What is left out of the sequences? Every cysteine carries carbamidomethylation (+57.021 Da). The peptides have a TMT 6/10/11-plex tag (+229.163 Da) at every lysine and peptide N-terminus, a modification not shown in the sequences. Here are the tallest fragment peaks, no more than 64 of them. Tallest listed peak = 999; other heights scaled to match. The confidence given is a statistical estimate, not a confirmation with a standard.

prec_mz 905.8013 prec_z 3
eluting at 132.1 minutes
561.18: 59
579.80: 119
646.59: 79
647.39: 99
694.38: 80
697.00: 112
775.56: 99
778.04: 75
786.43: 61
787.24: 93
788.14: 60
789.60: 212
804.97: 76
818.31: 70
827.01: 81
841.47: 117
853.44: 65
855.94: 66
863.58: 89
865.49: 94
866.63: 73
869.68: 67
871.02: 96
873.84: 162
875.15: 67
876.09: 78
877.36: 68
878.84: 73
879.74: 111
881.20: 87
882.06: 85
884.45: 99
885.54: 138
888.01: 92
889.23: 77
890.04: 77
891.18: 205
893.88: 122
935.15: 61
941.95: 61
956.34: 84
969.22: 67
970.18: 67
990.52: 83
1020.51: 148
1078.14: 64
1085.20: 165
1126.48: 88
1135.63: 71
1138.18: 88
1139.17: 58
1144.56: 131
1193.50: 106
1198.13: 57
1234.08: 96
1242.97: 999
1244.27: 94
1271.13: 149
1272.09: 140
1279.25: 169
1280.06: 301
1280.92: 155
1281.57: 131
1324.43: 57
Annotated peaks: 1324.43 y12; 891.18 y14²⁺; 1078.14 y17²⁺; 1193.50 y19²⁺; 789.60 b10²⁺; 956.34 b13²⁺; 1020.51 b14²⁺; 1085.20 b15²⁺; 1135.63 b16²⁺; 1242.97 b18²⁺; 1271.13 b19²⁺
Shortlist:
1. TTEINFKVGEGFEEETVDGR (99%)
Elemental formula: C113[13C]8H189N27[15N]2O41; Matched intensity: 31%; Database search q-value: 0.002; Protein: Cellular retinoic acid-binding protein 1 (CRABP1, P29762); Neutral mass: 2714.382 Da; Order taken from the database: T2-E3, I4-F6, K7-V8, G9-E10, G11-E13, V17-D18

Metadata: The sample was sourced from Homo sapiens. Cleavage enzyme: trypsin. How were the spectra acquired? On Orbitrap Fusion, using CID. Fragment m/z values are accurate only to about 0.5.